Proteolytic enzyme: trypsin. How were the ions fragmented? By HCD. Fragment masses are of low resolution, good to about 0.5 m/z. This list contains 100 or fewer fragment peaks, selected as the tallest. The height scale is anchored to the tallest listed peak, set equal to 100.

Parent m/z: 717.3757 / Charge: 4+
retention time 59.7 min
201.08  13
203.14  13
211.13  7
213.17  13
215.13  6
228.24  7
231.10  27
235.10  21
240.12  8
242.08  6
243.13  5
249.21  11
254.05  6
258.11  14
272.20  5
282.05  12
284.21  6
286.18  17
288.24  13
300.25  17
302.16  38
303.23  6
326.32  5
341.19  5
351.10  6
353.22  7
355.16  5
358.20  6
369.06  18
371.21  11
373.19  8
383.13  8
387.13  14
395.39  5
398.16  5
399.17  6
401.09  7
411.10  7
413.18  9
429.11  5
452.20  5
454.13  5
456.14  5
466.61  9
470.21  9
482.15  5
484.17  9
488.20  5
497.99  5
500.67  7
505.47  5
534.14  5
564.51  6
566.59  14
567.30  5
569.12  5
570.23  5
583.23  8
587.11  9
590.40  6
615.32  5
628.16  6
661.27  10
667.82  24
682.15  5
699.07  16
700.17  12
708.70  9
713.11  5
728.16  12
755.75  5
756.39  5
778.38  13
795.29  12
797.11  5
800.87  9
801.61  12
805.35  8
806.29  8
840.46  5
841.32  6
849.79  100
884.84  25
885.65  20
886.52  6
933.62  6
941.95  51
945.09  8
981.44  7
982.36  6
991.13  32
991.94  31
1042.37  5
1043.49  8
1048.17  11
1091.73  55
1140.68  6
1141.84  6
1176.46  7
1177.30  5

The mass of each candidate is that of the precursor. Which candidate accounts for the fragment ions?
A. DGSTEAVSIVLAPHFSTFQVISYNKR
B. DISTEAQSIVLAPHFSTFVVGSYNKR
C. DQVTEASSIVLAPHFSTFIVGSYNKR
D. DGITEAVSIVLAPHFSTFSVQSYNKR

Best fit: D
b and y ions with a match: 4 for A, 6 for B, 6 for C and 26 for D.

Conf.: high
Marked peaks: 795.29 (y6); 981.44 (y8); 800.87 (y13++); 849.79 (y14++); 884.84 (y15++); 941.95 (y16++); 991.13 (y17++); 661.27 (y17+++); 699.07 (y18+++); 1140.68 (y20++); 286.18 (b3); 387.13 (b4); 587.11 (b6); 778.38 (y6-NH3); 369.06 (b4-H2O); 258.11 (a3)